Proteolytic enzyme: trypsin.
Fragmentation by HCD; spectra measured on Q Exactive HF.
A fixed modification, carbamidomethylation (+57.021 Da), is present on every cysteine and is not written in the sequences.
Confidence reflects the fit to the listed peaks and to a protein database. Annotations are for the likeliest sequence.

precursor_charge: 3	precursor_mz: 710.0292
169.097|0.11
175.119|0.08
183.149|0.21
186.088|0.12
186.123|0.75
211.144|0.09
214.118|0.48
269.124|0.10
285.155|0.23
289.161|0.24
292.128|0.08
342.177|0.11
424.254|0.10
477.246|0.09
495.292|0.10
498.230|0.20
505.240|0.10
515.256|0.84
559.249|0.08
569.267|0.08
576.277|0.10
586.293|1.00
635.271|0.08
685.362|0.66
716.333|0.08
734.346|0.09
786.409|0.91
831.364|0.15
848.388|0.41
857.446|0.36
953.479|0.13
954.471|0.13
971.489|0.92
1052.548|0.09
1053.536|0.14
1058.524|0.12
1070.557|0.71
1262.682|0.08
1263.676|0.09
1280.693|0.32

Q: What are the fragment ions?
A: 175.119 = y1 +R, 289.161 = y2 +N, 515.256 = y4 +PE, 586.293 = y5 +A, 685.362 = y6 +V, 786.409 = y7 +T, 857.446 = y8 +A, 971.489 = y9 +N, 1070.557 = y10 +V, 1280.693 = y12 +PI, 214.118 = b2 +NV, 285.155 = b3 +A, 342.177 = b4 +G, 505.240 = b5 +Y, 576.277 = b6 +A, 734.346 = b8 +SA, 848.388 = b9 +N, 1058.524 = b11 +PI, 498.230 = y4-NH3, 569.267 = y5-NH3, 953.479 = y9-H2O, 954.471 = y9-NH3, 477.246 = y9-H2O^2+, 1052.548 = y10-H2O, 1053.536 = y10-NH3, 1262.682 = y12-H2O, 1263.676 = y12-NH3, 559.249 = b6-NH3, 716.333 = b8-H2O, 831.364 = b9-NH3, 186.123 = a2, 169.097 = AP internal, 183.149 = PI-CO internal, 186.088 = AN internal, 211.144 = PI internal, 292.128 = AGY internal, 424.254 = NPIV internal, 495.292 = PIVNA internal

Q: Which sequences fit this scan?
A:
1. NVAGYASANPIVNATVAPENR: very strong, 99%

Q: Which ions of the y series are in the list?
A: y1, y2, y4, y5, y6, y7, y8, y9, y10 and y12.

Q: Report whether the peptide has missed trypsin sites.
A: Zero.

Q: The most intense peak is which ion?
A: You are looking at y5 at m/z 586.293, which corresponds to the last 5 residues (APENR), charge 1+.